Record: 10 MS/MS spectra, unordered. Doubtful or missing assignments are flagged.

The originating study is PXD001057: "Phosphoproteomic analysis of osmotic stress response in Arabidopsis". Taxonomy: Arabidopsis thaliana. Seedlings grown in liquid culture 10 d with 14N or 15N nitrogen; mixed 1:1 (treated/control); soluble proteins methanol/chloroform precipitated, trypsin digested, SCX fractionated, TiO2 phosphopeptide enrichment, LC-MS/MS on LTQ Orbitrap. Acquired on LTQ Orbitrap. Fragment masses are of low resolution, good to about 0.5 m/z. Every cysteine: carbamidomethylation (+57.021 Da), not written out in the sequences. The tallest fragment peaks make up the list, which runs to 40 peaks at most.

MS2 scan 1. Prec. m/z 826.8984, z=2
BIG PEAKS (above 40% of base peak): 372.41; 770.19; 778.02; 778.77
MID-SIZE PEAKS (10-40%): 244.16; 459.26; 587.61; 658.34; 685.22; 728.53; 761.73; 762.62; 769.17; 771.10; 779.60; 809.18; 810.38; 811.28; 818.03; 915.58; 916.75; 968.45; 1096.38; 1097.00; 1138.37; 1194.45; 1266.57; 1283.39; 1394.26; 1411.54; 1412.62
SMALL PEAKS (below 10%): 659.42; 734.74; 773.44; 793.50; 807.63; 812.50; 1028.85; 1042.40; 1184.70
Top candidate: SVVS[Phospho]GDLSGLAQSPQK (confidence 0.60) / S[Phospho]VVSGDLSGLAQSPQK (confidence 0.40)
Localization is not certain.
Assignments for the leading candidate:
- 372.41: y3
- 459.26: y4
- 658.34: y6
- 915.58: y9
- 1194.45: b12
- 810.38: y8-H2O
- 734.74: y15-H3PO4^2+
- 968.45: b11-H3PO4
- 1096.38: b12-H3PO4
- 778.02: precursor-H3PO4^2+
- 818.03: precursor-H2O^2+
- 659.42: y6 iso1
- 916.75: y9 iso1

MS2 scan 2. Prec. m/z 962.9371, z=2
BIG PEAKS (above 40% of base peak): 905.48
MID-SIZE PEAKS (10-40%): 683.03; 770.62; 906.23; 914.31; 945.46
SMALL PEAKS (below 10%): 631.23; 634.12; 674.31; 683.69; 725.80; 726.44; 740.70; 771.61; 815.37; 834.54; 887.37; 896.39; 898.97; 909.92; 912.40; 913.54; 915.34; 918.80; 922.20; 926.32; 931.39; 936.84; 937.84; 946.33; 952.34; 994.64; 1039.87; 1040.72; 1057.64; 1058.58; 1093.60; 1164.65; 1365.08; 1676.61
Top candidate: QESTDSLAVGS[Phospho]PPKSEGR (confidence 0.90) / QESTDSLAVGSPPKS[Phospho]EGR (confidence 0.10)
Localization is not certain.
Explained intensity: 37%
Assignments for the leading candidate:
- 770.62: y7
- 994.64: y9
- 1164.65: y11
- 683.03: y13^2+
- 834.54: y16^2+
- 896.39: y9-H3PO4
- 634.12: y13-H3PO4^2+
- 815.37: b8-NH3
- 913.54: b9-H2O
- 1057.64: b11-H3PO4
- 914.31: precursor-H3PO4^2+
- 771.61: y7 iso1
- 1058.58: b11-H3PO4 iso1

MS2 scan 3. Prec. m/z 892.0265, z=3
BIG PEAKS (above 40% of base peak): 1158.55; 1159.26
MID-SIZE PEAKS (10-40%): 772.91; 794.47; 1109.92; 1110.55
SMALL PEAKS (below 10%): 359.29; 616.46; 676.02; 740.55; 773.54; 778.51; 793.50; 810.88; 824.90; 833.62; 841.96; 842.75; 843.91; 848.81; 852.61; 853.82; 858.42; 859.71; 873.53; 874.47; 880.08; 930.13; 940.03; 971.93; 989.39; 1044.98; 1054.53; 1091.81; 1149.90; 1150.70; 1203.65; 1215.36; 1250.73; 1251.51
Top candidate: no peptide assigned

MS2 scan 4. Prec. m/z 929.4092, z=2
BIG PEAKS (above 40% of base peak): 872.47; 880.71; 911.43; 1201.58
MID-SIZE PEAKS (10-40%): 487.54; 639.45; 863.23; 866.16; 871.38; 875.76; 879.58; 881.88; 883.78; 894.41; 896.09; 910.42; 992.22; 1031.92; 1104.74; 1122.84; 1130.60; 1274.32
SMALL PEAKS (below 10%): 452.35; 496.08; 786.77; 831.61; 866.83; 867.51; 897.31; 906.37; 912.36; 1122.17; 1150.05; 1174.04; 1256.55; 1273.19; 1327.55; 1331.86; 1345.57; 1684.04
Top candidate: no peptide assigned

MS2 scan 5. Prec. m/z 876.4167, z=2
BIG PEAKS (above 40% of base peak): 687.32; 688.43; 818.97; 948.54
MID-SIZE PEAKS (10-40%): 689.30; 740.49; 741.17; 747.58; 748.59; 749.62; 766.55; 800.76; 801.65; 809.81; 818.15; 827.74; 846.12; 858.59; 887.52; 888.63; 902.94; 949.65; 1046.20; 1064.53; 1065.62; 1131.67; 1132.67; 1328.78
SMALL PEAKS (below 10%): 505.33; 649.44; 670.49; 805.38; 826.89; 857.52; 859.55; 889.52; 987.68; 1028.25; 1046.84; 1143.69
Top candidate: unknown

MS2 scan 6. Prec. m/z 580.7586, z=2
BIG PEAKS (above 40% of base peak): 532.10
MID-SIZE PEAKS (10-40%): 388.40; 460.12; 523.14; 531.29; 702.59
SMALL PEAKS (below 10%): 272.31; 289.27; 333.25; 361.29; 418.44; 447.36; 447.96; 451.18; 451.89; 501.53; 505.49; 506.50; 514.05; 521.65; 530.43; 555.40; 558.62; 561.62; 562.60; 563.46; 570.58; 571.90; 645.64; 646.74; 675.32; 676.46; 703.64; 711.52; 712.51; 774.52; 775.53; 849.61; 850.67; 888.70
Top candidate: S[Phospho]GSFGSGLVNR (confidence 0.50) / SGS[Phospho]FGSGLVNR (confidence 0.45)
Localization is not certain.
Assignments for the leading candidate:
- 289.27: y2
- 388.40: y3
- 501.53: y4
- 558.62: y5
- 645.64: y6
- 702.59: y7
- 849.61: y8
- 272.31: y2-NH3
- 460.12: y9-H2O^2+
- 361.29: b4-H3PO4
- 418.44: b5-H3PO4
- 505.49: b6-H3PO4
- 675.32: b8-H3PO4
- 774.52: b9-H3PO4
- 888.70: b10-H3PO4
- 532.10: precursor-H3PO4^2+
- 571.90: precursor-H2O^2+
- 506.50: b6-H3PO4 iso1
- 676.46: b8-H3PO4 iso1
- 703.64: y7 iso1
- 775.53: b9-H3PO4 iso1
- 850.67: y8 iso1

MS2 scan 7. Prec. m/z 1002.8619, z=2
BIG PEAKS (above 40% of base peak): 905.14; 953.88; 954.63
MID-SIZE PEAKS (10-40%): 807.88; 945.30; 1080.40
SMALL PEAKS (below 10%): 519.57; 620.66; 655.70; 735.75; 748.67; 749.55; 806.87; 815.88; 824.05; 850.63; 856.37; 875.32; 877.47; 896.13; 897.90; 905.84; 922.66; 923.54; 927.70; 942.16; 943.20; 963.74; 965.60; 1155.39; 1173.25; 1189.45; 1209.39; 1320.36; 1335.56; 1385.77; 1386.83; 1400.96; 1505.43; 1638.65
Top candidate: YLQS[Phospho]GS[Phospho]EDDDDTDTKR (confidence 0.95)
Explained intensity: 36%
Assignments:
- 519.57: y4
- 620.66: y5
- 735.75: y6
- 850.63: y7
- 965.60: y8
- 1080.40: y9
- 1155.39: b9
- 1385.77: b11
- 953.88: precursor-H3PO4^2+
- 1386.83: b11 iso1

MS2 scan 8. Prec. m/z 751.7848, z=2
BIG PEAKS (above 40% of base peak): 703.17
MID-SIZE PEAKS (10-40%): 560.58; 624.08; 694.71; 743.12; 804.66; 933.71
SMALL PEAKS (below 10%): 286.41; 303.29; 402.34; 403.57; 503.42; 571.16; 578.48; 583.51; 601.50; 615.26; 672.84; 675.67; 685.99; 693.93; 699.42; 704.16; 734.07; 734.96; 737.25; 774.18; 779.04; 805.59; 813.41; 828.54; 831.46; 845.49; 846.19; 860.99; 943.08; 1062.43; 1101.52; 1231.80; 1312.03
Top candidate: SAS[Phospho]DEEEDGTVQR (confidence 0.85) / S[Phospho]ASDEEEDGTVQR (confidence 0.10)
Localization is not certain.
Explained intensity: 65%
Assignments for the leading candidate:
- 303.29: y2
- 402.34: y3
- 503.42: y4
- 560.58: y5
- 804.66: y7
- 933.71: y8
- 1062.43: y9
- 672.84: y11^2+
- 828.54: b7
- 1101.52: b10
- 624.08: y11-H3PO4^2+
- 601.50: b6-H3PO4
- 845.49: b8-H3PO4
- 703.17: precursor-H3PO4^2+
- 743.12: precursor-H2O^2+
- 805.59: y7 iso1

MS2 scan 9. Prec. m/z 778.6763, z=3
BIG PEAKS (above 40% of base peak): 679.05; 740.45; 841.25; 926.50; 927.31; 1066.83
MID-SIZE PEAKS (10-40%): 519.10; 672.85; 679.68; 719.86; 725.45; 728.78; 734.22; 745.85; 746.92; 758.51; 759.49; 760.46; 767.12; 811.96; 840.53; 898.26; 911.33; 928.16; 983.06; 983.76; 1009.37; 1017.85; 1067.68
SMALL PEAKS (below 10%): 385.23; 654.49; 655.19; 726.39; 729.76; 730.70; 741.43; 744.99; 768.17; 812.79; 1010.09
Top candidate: unidentified

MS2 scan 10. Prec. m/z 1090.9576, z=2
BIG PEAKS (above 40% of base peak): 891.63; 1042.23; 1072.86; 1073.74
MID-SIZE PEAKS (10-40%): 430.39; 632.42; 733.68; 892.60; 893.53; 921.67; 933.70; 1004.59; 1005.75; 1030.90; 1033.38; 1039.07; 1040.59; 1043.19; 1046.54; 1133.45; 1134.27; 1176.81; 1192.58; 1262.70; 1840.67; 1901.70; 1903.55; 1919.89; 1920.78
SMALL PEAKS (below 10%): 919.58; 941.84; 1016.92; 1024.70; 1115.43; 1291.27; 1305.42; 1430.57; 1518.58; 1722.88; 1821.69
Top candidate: no peptide assigned